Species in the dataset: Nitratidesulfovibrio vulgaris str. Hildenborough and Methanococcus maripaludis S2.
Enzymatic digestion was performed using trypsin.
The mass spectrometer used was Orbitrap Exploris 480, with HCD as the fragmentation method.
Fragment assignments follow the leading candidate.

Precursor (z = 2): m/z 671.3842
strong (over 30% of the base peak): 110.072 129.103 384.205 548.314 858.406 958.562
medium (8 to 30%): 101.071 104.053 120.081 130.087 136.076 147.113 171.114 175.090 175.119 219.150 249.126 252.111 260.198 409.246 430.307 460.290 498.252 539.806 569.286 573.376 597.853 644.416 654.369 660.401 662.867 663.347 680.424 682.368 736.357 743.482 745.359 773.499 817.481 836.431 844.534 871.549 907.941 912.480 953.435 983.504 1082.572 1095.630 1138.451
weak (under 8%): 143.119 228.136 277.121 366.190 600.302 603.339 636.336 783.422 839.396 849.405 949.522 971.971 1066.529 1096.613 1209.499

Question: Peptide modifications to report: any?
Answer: No reportable modification.

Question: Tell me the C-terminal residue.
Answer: Residue: lysine (K).

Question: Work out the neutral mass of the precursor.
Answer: Taking the proton mass 1.00728 off the m/z and then multiplying by 2 gives 1340.754 Da.

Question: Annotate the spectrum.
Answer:
147.113 y1 +K
260.198 y2 +I
430.307 y4 +AV
660.401 y6 +TE
773.499 y7 +L
844.534 y8 +A
958.562 y9 +N
1095.630 y10 +H
548.314 y10(2+)
597.853 y11(2+) +V
384.205 b3 +FVH
498.252 b4 +N
569.286 b5 +A
682.368 b6 +L
783.422 b7 +T
912.480 b8 +E
983.504 b9 +A
1082.572 b10 +V
129.103 y1-H2O
130.087 y1-NH3
539.806 y10-NH3(2+)
366.190 b3-H2O
219.150 a2
662.867 precursor-NH3(2+)
252.111 int(HN)
110.072 immonium H
120.081 immonium F

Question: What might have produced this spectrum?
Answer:
#1 FVHNALTEAVIK	99%
Likely interfering peptide: AVIDAHAKHEGDTGSPEVQVALLTAR (4+, m/z 672.11): b2 171.114, y1 175.119, y4 460.290, y5 573.376, y6 644.416, y7 743.482, y8 871.549